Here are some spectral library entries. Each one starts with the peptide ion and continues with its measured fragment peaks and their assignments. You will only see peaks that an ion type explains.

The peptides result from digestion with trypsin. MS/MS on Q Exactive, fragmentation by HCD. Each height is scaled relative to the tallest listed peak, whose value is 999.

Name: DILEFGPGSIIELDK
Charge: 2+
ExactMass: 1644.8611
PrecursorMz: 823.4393
peaks:
- [229.12, 999, "b2"]
- [201.12, 875, "a2"]
- [1028.56, 620, "y10"]
- [243.13, 524, "int(LE)"]
- [971.54, 448, "y9"]
- [1175.63, 434, "y11"]
- [342.20, 383, "b3"]
- [617.35, 218, "y5"]
- [504.27, 202, "y4"]
- [471.24, 197, "b4"]
- [120.08, 184, "F immonium"]
- [215.14, 182, "int(LE-CO)"]
- [262.14, 139, "y2"]
- [1304.67, 134, "y12"]
- [375.22, 114, "y3"]
- [486.28, 107, "y9++"]
- [147.11, 105, "y1"]
- [129.10, 103, "y1-H2O"]
- [355.20, 81, "int(PGSI)"]
- [874.49, 72, "y8"]
- [730.43, 69, "y6"]
- [358.16, 69, "int(ELD)"]
- [443.25, 67, "a4"]
- [817.47, 64, "y7"]
- [1286.66, 61, "y12-H2O"]
- [597.32, 58, "int(PGSIIE)"]
- [227.18, 57, "int(IL)"]
- [390.20, 51, "int(LEF)"]
- [199.18, 49, "int(IL-CO)"]
Match confidence: confident

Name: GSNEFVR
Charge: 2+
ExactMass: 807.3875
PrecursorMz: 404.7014
peaks:
- [175.12, 999, "y1"]
- [87.06, 809, "N immonium"]
- [274.19, 704, "y2"]
- [421.26, 629, "y3"]
- [117.07, 602, "a2"]
- [145.06, 449, "b2"]
- [550.30, 341, "y4"]
- [664.34, 318, "y5"]
- [60.05, 311, "S immonium"]
- [120.08, 232, "F immonium"]
- [647.31, 181, "y5-NH3"]
- [72.08, 165, "V immonium"]
- [127.05, 129, "b2-H2O"]
- [244.09, 107, "int(NE)"]
- [202.08, 92, "int(SN)"]
- [102.06, 89, "E immonium"]
- [216.10, 89, "int(NE-CO)"]
- [257.16, 88, "y2-NH3"]
- [532.29, 87, "y4-H2O"]
- [158.09, 77, "y1-NH3"]
- [226.08, 72, "int(NE-H2O)"]
- [184.07, 58, "int(SN-H2O)"]
- [84.04, 50, "E-H2O immonium"]
Match confidence: confident

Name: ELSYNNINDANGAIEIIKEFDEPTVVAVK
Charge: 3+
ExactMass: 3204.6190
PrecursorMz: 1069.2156
peaks:
- [1186.62, 999, "y22++"]
- [312.16, 832, "b3-H2O"]
- [317.22, 765, "y3"]
- [1233.64, 716, "y11"]
- [243.13, 683, "b2"]
- [1361.73, 672, "y12"]
- [713.46, 648, "y7"]
- [416.29, 621, "y4"]
- [842.50, 592, "y8"]
- [223.11, 571, "int(SY-CO)"]
- [1475.82, 475, "y13 isotope"]
- [1104.60, 474, "y10"]
- [1474.82, 472, "y13"]
- [246.18, 393, "y2"]
- [229.09, 371, "int(NN)"]
- [278.11, 366, "int(YN)"]
- [330.17, 366, "b3"]
- [704.29, 345, "b6-NH3"]
- [957.53, 336, "y9"]
- [251.10, 310, "int(SY)"]
- [225.12, 309, "b2-H2O"]
- [342.18, 302, "int(NNI)"]
- [1072.09, 292, "y20++"]
- [1716.95, 289, "y15"]
- [1129.60, 278, "y21++"]
- [1243.16, 277, "y23++"]
- [703.30, 270, "b6-H2O"]
- [365.15, 270, "int(SYN)"]
- [1300.19, 260, "y24++"]
- [1357.21, 256, "y25++"]
- [479.19, 243, "int(SYNN)"]
- [816.39, 238, "b7-H2O"]
- [1587.90, 236, "y14"]
- [1178.11, 228, "y22-NH3++"]
- [1036.57, 228, "y19++"]
- [681.37, 218, "y12++"]
- [475.22, 216, "b4-H2O"]
Match confidence: confident

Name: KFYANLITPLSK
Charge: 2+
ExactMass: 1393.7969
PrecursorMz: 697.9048
peaks:
- [129.10, 999, "y1-H2O"]
- [444.28, 462, "y4"]
- [234.14, 360, "y2"]
- [147.11, 198, "y1"]
- [545.33, 187, "y5"]
- [201.12, 161, "int(LS)"]
- [136.08, 141, "Y immonium"]
- [120.08, 130, "F immonium"]
- [1119.64, 123, "y10"]
- [130.09, 111, "y1-NH3"]
- [216.13, 93, "y2-H2O"]
- [956.58, 93, "y9"]
- [276.17, 89, "b2"]
- [173.13, 89, "int(LS-CO)"]
- [101.11, 80, "a1"]
- [658.41, 76, "y6"]
- [183.15, 73, "int(PL-CO)"]
- [951.53, 71, "b8"]
- [298.18, 71, "int(PLS)"]
- [737.40, 67, "b6"]
- [258.16, 65, "b2-H2O"]
- [1266.71, 62, "y11"]
- [885.54, 62, "y8"]
- [211.14, 60, "int(PL)"]
- [349.15, 56, "int(YAN)"]
- [199.18, 54, "int(LI-CO)"]
- [421.22, 54, "b3-H2O"]
- [462.23, 50, "int(YANL)"]
- [850.48, 47, "b7"]
- [607.29, 45, "b5-NH3"]
- [215.14, 44, "int(IT)"]
- [227.17, 44, "int(LI)"]
Match confidence: confident